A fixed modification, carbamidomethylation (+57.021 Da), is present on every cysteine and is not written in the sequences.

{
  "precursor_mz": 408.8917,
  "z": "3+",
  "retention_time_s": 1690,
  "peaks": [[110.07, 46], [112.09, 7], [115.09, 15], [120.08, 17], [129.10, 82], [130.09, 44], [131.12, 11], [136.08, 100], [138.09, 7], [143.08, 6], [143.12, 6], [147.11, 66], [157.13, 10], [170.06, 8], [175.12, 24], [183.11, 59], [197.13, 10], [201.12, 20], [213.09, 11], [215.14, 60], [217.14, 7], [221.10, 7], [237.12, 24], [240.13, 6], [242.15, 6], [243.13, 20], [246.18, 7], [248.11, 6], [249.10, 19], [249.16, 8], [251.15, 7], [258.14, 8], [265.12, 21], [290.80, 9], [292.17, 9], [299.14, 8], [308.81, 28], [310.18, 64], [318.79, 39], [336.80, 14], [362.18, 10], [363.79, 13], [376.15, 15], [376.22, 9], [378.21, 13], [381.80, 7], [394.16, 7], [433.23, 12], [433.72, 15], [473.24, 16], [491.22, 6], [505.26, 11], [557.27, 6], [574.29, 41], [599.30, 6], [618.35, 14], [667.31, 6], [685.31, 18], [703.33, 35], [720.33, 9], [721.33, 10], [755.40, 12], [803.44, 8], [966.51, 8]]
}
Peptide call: EVLQHLETQK
Reliability: 99%
Mods: none; Formula: C53H89N15O18; Precursor error: +1.9 ppm; Intensity explained: 29%; Bonds covered: 6 of 9; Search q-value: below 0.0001; Source protein: Geranylgeranyl transferase type-2 subunit alpha (RABGGTA, G1SIN7); Organism: Oryctolagus cuniculus; Neutral mass: 1223.653 Da; Order not shown by the fragments: E1-Q4
Fragment annotation: {"129.10": "y1-H2O", "147.11": "y1", "110.07": "Imm-H", "130.09": "y1-NH3", "201.12": "a2", "433.72": "y7-NH3^2+", "618.35": "y5", "378.21": "y6^2+", "755.40": "y6", "433.23": "y7-H2O^2+", "505.26": "y4", "376.22": "y3", "258.14": "y2-NH3", "138.09": "y2^2+"}

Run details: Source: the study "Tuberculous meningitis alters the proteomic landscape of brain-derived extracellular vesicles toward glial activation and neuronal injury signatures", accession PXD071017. Sample: Oryctolagus cuniculus. Brain-derived extracellular vesicles were isolated from young rabbits with tuberculous meningitis (Mycobacterium tuberculosis infection) and from age-matched uninfected controls. Label-free proteomics compared the EV protein content between infected and uninfected animals, with 5 animals per group. Brain tissue EVs isolated by differential centrifugation and size exclusion chromatography; SDS solubilization, trypsin/LysC digestion, C18 desalting; nanoLC-MS/MS on Orbitrap Exploris 240, 110 min gradient, label-free. Experimental condition: material: brain-derived extracellular vesicles. The peptides result from digestion with trypsin. The instrument in this experiment was Orbitrap Exploris 240.